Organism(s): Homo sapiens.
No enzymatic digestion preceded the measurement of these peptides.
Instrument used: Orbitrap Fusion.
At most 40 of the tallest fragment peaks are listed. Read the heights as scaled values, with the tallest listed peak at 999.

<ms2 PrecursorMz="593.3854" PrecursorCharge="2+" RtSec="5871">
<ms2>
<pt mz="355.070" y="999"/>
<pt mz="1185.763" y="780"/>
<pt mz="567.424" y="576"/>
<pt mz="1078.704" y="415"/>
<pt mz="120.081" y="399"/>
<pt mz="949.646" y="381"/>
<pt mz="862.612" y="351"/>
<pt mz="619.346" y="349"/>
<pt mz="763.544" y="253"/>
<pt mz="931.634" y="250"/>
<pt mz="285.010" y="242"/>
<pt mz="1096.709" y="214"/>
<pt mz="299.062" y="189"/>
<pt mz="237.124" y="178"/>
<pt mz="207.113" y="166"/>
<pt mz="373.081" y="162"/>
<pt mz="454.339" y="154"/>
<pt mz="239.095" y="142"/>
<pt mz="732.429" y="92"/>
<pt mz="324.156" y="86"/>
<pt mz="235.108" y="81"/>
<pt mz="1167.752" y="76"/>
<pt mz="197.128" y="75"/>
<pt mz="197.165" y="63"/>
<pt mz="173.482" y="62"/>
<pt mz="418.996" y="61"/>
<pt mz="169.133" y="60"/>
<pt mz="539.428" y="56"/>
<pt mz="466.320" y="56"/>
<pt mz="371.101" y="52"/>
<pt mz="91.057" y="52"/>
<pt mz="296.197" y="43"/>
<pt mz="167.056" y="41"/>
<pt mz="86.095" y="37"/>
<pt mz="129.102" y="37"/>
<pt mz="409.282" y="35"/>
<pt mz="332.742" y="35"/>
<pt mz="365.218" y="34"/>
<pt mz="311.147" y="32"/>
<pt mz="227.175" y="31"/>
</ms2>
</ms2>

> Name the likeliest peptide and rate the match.
KVLLLPVVSFA
Assignment confidence: almost certain, 99%

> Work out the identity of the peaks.
precursor 1185.763; b5 567.424; b10-H2O 1078.704; immonium F 120.081; b9 949.646; b8 862.612; y6 619.346; b7 763.544; b9-H2O 931.634; b10 1096.709; y2 237.124; internal SF-CO 207.113; b4 454.339; y7 732.429; y3 324.156; internal SF 235.108; internal PV 197.128; internal PV-CO 169.133; a5 539.428; b9-H2O++ 466.320; internal PVV 296.197; immonium L/I 86.095; internal LPVV 409.282; b6++ 332.742; internal LL 227.175

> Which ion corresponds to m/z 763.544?
The ion observed at m/z 763.544 is b7. It represents the first 7 residues (KVLLLPV), charge 1+.

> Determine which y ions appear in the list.
y2, y3, y6 and y7.

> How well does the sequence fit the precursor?
Calc. m/z 593.3839, error +2.5 ppm.

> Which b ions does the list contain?
b4, b5, b6, b7, b8, b9 and b10.